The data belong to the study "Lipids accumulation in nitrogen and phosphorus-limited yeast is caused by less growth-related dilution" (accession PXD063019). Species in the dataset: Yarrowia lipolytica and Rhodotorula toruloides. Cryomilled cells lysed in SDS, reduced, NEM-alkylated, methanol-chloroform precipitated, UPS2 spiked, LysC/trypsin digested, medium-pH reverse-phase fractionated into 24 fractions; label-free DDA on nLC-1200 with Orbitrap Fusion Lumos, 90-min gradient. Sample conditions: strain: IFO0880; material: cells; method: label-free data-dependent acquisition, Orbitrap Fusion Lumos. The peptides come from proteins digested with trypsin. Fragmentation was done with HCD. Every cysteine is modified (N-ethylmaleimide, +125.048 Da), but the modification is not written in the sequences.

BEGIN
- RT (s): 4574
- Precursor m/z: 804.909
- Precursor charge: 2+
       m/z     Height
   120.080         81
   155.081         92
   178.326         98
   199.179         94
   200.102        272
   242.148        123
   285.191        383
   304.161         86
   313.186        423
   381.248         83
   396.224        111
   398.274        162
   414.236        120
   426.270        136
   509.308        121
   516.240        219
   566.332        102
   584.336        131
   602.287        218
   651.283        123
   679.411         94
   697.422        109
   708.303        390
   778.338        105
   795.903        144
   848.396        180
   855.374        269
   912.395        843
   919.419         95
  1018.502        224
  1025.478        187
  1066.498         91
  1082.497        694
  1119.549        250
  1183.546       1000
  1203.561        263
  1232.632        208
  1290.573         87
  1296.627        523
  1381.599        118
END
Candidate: AGAILTGLGFGPEM(+15.99)MK [50%]; else AGAILTGLGFGPEMM(+15.99)K [45%]
Observed mass: 1607.803 Da
Fragment ions under the best match:
651.28: y5
708.30: y6
855.37: y7
912.40: y8
1025.48: y9
1082.50: y10
1183.55: y11
1296.63: y12
200.10: b3
313.19: b4
426.27: b5
584.34: b7
697.42: b8
848.40: y8-CH4SO
1018.50: y10-CH4SO
1119.55: y11-CH4SO
1232.63: y12-CH4SO
509.31: b6-H2O
566.33: b7-H2O
679.41: b8-H2O
285.19: a4
398.27: a5
795.90: prec-H2O++
155.08: int. GP
242.15: int. GAI
120.08: imm. F